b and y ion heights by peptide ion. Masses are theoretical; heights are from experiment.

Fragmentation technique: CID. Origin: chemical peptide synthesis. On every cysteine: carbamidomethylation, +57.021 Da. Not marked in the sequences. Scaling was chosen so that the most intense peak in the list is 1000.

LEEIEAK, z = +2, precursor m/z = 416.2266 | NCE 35
{147.113, 10} (y1)
{218.150, 121} (y2)
{243.134, 379} (b2)
{295.163, 1} (y5^2+)
{347.193, 36} (y3)
{359.685, 3} (y6^2+)
{372.177, 70} (b3)
{460.277, 104} (y4)
{485.261, 25} (b4)
{589.319, 1000} (y5)
{614.303, 59} (b5)
{685.340, 10} (b6)
{718.362, 155} (y6)

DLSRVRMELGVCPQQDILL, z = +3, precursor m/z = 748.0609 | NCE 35
{229.118, 9} (b2)
{245.186, 42} (y2)
{286.164, 3} (b5^2+)
{316.150, 3} (b3)
{358.270, 6} (y3)
{472.251, 2} (b4)
{473.297, 8} (y4)
{494.256, 17} (b8^2+)
{550.798, 25} (b9^2+)
{571.320, 7} (b5)
{579.308, 11} (b10^2+)
{601.356, 21} (y5)
{628.843, 606} (b11^2+)
{708.858, 258} (b12^2+)
{727.421, 46} (b6)
{729.414, 61} (y6)
{757.384, 5} (b13^2+)
{821.414, 57} (b14^2+)
{826.467, 80} (y7)
{836.431, 7} (y14^2+)
{858.461, 22} (b7)
{885.443, 70} (b15^2+)
{885.966, 70} (y15^2+)
{942.956, 287} (b16^2+)
{964.016, 9} (y16^2+)
{986.498, 130} (y8)
{987.504, 84} (b8)
{999.498, 1000} (b17^2+)
{1007.532, 73} (y17^2+)
{1056.040, 270} (b18^2+)
{1064.074, 9} (y18^2+)
{1085.566, 3} (y9)
{1100.588, 12} (b9)
{1142.587, 6} (y10)
{1157.609, 1} (b10)
{1255.672, 4} (y11)
{1256.678, 5} (b11)
{1513.761, 1} (b13)
{1515.755, 1} (y13)

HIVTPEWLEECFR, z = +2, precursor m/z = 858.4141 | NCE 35
{251.150, 83} (b2)
{322.187, 6} (y2)
{339.184, 1} (b6^2+)
{350.219, 89} (b3)
{427.197, 2} (y6^2+)
{451.266, 93} (b4)
{482.218, 37} (y3)
{488.766, 1} (b8^2+)
{520.237, 1} (y7^2+)
{548.319, 3} (b5)
{553.287, 2} (b9^2+)
{584.758, 1} (y8^2+)
{611.261, 66} (y4)
{633.285, 48} (y9^2+)
{677.362, 34} (b6)
{683.808, 37} (y10^2+)
{697.824, 3} (b11^2+)
{733.343, 3} (y11^2+)
{740.303, 61} (y5)
{771.358, 6} (b12^2+)
{789.885, 27} (y12^2+)
{853.387, 16} (y6)
{863.441, 3} (b7)
{976.525, 39} (b8)
{1039.467, 108} (y7)
{1105.568, 44} (b9)
{1168.509, 28} (y8)
{1234.610, 32} (b10)
{1265.562, 792} (y9)
{1366.610, 477} (y10)
{1394.641, 9} (b11)
{1465.678, 1000} (y11)
{1541.709, 15} (b12)
{1578.762, 55} (y12)

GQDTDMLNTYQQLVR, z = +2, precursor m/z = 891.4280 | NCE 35
{274.187, 73} (y2)
{301.114, 26} (b3)
{387.271, 127} (y3)
{402.162, 33} (b4)
{454.253, 7} (y7^2+)
{511.275, 10} (y8^2+)
{515.330, 342} (y4)
{517.189, 86} (b5)
{567.817, 12} (y9^2+)
{633.337, 19} (y10^2+)
{643.389, 471} (y5)
{648.229, 149} (b6)
{741.375, 52} (y12^2+)
{761.313, 398} (b7)
{798.888, 81} (y13^2+)
{806.452, 381} (y6)
{875.356, 169} (b8)
{907.500, 452} (y7)
{976.404, 103} (b9)
{1021.543, 1000} (y8)
{1134.627, 398} (y9)
{1139.467, 128} (b10)
{1265.667, 189} (y10)
{1267.526, 138} (b11)
{1380.694, 113} (y11)
{1395.584, 102} (b12)
{1481.742, 45} (y12)
{1508.669, 92} (b13)
{1596.769, 57} (y13)
{1607.737, 182} (b14)
{1724.827, 1} (y14)

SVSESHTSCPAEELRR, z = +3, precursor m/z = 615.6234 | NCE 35
{175.119, 6} (y1)
{187.108, 18} (b2)
{222.656, 11} (y3^2+)
{274.140, 17} (b3)
{287.177, 14} (y4^2+)
{314.140, 3} (b6^2+)
{331.220, 10} (y2)
{351.698, 4} (y5^2+)
{387.217, 18} (y6^2+)
{403.182, 9} (b4)
{408.180, 4} (b8^2+)
{435.743, 14} (y7^2+)
{444.304, 12} (y3)
{488.195, 9} (b9^2+)
{490.214, 13} (b5)
{559.275, 110} (y9^2+)
{572.240, 30} (b11^2+)
{573.347, 46} (y4)
{609.798, 260} (y10^2+)
{627.273, 12} (b6)
{678.328, 226} (y11^2+)
{701.283, 5} (b13^2+)
{702.389, 12} (y5)
{721.844, 260} (y12^2+)
{728.321, 26} (b7)
{773.426, 23} (y6)
{786.365, 116} (y13^2+)
{815.353, 13} (b8)
{829.881, 1000} (y14^2+)
{835.876, 45} (b15^2+)
{870.479, 12} (y7)
{879.415, 10} (y15^2+)
{975.384, 6} (b9)
{1030.510, 5} (y8)
{1072.436, 1} (b10)
{1117.542, 1} (y9)
{1143.474, 2} (b11)
{1218.590, 1} (y10)
{1272.516, 4} (b12)
{1401.559, 3} (b13)

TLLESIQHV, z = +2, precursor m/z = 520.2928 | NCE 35
{215.139, 413} (b2)
{255.145, 60} (y2)
{328.223, 149} (b3)
{383.204, 73} (y3)
{413.227, 281} (y7^2+)
{457.266, 146} (b4)
{461.753, 201} (b8^2+)
{469.769, 23} (y8^2+)
{496.288, 92} (y4)
{544.298, 37} (b5)
{583.320, 374} (y5)
{657.382, 39} (b6)
{712.362, 441} (y6)
{785.440, 27} (b7)
{825.446, 1000} (y7)
{922.499, 14} (b8)
{938.531, 5} (y8)

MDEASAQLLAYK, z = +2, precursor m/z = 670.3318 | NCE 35
{247.075, 167} (b2)
{310.176, 252} (y2)
{376.117, 221} (b3)
{381.213, 775} (y3)
{447.154, 316} (b4)
{447.258, 316} (y8^2+)
{494.297, 386} (y4)
{534.186, 140} (b5)
{547.298, 91} (y10^2+)
{605.224, 202} (b6)
{607.381, 266} (y5)
{733.282, 107} (b7)
{735.440, 377} (y6)
{806.477, 487} (y7)
{846.366, 213} (b8)
{893.509, 1000} (y8)
{959.450, 573} (b9)
{964.546, 494} (y9)
{1030.487, 331} (b10)
{1093.589, 351} (y10)
{1193.551, 177} (b11)
{1208.616, 183} (y11)

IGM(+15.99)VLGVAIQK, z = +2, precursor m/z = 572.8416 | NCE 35
{171.113, 7} (b2)
{275.171, 60} (y2)
{308.195, 1} (y6^2+)
{318.148, 129} (b3)
{388.255, 117} (y3)
{414.271, 1} (y8^2+)
{417.217, 200} (b4)
{459.293, 410} (y4)
{487.789, 221} (y9^2+)
{516.299, 51} (y10^2+)
{530.301, 530} (b5)
{558.361, 109} (y5)
{587.322, 49} (b6)
{615.382, 1000} (y6)
{686.391, 262} (b7)
{728.466, 445} (y7)
{757.428, 136} (b8)
{827.535, 255} (y8)
{870.512, 119} (b9)
{974.570, 14} (y9)
{998.570, 99} (b10)
{1031.592, 52} (y10)

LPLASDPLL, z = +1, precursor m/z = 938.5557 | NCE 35
{324.228, 37} (b3)
{342.239, 79} (y3)
{395.265, 105} (b4)
{457.266, 31} (y4)
{482.297, 42} (b5)
{544.298, 11} (y5)
{597.324, 1000} (b6)
{615.335, 49} (y6)
{694.377, 37} (b7)
{728.419, 32} (y7)
{807.461, 331} (b8)
{825.472, 94} (y8)

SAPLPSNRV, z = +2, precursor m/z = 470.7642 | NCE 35
{159.076, 7} (b2)
{238.135, 1} (y4^2+)
{256.129, 14} (b3)
{274.187, 1} (y2)
{286.661, 5} (y5^2+)
{343.203, 1} (y6^2+)
{369.213, 81} (b4)
{388.230, 1} (y3)
{391.730, 1000} (y7^2+)
{412.225, 13} (b8^2+)
{427.248, 3} (y8^2+)
{466.266, 1} (b5)
{475.262, 1} (y4)
{553.298, 1} (b6)
{572.315, 222} (y5)
{667.341, 1} (b7)
{685.399, 10} (y6)
{782.452, 34} (y7)
{823.442, 1} (b8)

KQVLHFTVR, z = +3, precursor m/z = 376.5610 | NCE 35
{129.084, 189} (b2^2+)
{175.119, 169} (y1)
{188.121, 1} (y3^2+)
{235.160, 2} (b4^2+)
{257.161, 12} (b2)
{261.655, 221} (y4^2+)
{274.187, 87} (y2)
{303.690, 500} (b5^2+)
{330.185, 254} (y5^2+)
{356.229, 40} (b3)
{375.235, 59} (y3)
{377.224, 1} (b6^2+)
{386.727, 49} (y6^2+)
{427.748, 39} (b7^2+)
{436.261, 297} (y7^2+)
{469.313, 190} (b4)
{477.282, 26} (b8^2+)
{500.290, 898} (y8^2+)
{522.303, 1000} (y4)
{606.372, 140} (b5)
{659.362, 66} (y5)
{772.446, 54} (y6)
{854.488, 1} (b7)